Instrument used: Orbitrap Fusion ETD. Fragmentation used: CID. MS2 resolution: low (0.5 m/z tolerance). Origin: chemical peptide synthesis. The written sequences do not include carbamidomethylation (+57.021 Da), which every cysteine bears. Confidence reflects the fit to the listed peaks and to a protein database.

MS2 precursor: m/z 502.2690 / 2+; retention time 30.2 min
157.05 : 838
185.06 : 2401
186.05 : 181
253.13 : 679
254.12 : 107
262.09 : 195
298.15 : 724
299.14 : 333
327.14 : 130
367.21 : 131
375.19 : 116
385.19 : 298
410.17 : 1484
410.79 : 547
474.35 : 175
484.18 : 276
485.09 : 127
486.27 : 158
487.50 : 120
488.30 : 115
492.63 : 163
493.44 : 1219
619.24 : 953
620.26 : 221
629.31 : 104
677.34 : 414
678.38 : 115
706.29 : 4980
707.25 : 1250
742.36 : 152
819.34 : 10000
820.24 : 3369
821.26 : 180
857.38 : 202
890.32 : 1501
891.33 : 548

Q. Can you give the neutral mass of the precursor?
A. A neutral mass of 1002.523 Da follows from (m/z − 1.00728) × 2.

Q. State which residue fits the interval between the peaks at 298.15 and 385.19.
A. Gap 87.04: serine (S), residue mass 87.03.

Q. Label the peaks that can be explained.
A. y7+ (819.34), y6+ (706.29), y7+ M+1 (820.24), b2+ (185.06), y8+ (890.32), y7++ (410.17), y6+ M+1 (707.25), prec-H2O++ (493.44), y5+ (619.24), a2+ (157.05), b3+ (298.15), y4++ (253.13), y8+ M+1 (891.33), b4+ (385.19), y5+ M+1 (620.26), b8+ (857.38), y2+ (262.09), b7+ (742.36), b4-H2O+ (367.21), y3+ (375.19), b6+ (629.31)

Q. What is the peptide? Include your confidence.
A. IAISDELDK (99%)

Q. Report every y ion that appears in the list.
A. y2, y3, y4, y5, y6, y7 and y8.

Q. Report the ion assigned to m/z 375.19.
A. You are looking at y3+ at m/z 375.19, which corresponds to the last 3 residues (LDK), charge 1+.

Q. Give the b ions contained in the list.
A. b2, b3, b4, b6, b7 and b8.